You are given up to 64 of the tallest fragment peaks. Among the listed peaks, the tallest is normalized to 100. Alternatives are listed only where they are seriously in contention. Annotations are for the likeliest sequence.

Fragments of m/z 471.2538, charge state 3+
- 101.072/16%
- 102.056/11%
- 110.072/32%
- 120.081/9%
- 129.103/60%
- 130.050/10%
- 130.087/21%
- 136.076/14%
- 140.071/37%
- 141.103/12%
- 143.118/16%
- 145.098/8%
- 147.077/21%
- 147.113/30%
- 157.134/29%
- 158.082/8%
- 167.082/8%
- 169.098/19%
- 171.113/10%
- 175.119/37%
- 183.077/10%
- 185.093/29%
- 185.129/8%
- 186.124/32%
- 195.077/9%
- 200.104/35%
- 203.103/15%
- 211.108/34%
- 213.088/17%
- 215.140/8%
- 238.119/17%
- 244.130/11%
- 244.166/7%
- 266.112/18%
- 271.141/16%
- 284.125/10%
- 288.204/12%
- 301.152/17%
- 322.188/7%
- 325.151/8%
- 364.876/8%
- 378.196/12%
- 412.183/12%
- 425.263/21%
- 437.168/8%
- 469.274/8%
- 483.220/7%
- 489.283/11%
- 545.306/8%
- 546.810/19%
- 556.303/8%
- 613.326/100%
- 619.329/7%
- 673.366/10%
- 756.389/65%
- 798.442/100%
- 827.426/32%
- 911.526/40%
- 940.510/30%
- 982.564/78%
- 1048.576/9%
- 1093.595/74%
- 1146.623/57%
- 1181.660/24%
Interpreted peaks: y1 = 175.119; y2 = 288.204; y3 = 425.263; y4 = 556.303; y5 = 613.326; y6 = 798.442; y7 = 911.526; y8 = 982.564; y10 = 1181.660; b11^2+ = 619.329; y9-NH3 = 1093.595; b2-H2O = 213.088; b3-H2O = 284.125; b4-H2O = 412.183; b5-H2O = 483.220; a1 = 102.056; a2 = 203.103; AI-CO internal = 157.134; AI internal = 185.129; AQ internal = 200.104; AQA internal = 271.141; TAQ internal = 301.152; immonium Q = 101.072; immonium H = 110.072
Best candidate: ETAQAIK[+57.0215]GMHIR
Confidence: good
Mods: carbamidomethylation on K7; Elemental formula: C59H102N20O18S; Monoisotopic mass: 1410.7402 Da; Precursor error: -0.4 ppm; Backbone bonds with an ion: 9 of 11; Protein: Large ribosomal subunit protein uL22 (Rpl17, Q9CPR4); Location: 31-42; Precursor neutral mass: 1410.740 Da

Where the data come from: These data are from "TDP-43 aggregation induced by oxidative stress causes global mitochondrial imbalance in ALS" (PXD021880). The biological material was derived from Mus musculus. Proteins were subjected to digestion with trypsin. Spectra from Q Exactive HF. The software merged each recognised isotope cluster into one peak at charge 1.